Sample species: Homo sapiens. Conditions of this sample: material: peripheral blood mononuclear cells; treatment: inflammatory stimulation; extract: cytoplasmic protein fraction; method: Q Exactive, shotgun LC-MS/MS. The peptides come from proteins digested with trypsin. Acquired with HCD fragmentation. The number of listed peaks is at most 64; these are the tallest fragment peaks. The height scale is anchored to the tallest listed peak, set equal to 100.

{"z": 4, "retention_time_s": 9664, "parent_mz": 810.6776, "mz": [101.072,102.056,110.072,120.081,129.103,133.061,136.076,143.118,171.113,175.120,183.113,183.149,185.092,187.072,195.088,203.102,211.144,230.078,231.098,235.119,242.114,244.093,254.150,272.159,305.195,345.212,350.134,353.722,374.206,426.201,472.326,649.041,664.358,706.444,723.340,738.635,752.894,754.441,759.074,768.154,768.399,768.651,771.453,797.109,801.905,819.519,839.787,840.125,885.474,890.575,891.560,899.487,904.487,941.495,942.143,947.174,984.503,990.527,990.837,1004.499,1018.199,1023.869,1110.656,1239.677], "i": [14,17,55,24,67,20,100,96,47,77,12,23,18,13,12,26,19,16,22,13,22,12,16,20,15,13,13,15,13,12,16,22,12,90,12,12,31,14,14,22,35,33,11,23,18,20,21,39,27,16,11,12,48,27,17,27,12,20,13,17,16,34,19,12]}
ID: AVTEQGHELSNEERNLLSVAYKNVVGARR
Conf.: good, 90%
Modified residues: none; Calculated monoisotopic mass: 3238.6807 Da; Share of listed intensity explained: 55%; Bond coverage: 11 of 28; Protein's organism: Homo sapiens; Order taken from the database: A1-V2, E8-L9, S10-E12, E13-S18, V19-K22, N23-R28
Ions assigned: 136.076 (immonium Y), 143.118 (a2), 175.120 (y1), 110.072 (immonium H), 904.487 (y24+++), 171.113 (b2), 840.125 (y22+++ M+1), 768.399 (y27++++ M+1), 1023.869 (y27+++), 768.651 (y27++++ M+2), 947.174 (y25+++), 885.474 (y23+++), 203.102 (int TE-CO), 231.098 (int TE), 649.041 (y17+++), 768.154 (y27++++), 839.787 (y22+++), 272.159 (b3), 102.056 (immonium E), 1004.499 (b18++), 254.150 (b3-H2O), 101.072 (immonium Q), 754.441 (y7-NH3), 759.074 (y20+++), 723.340 (b7), 195.088 (int GH), 244.093 (int NE), 771.453 (y7)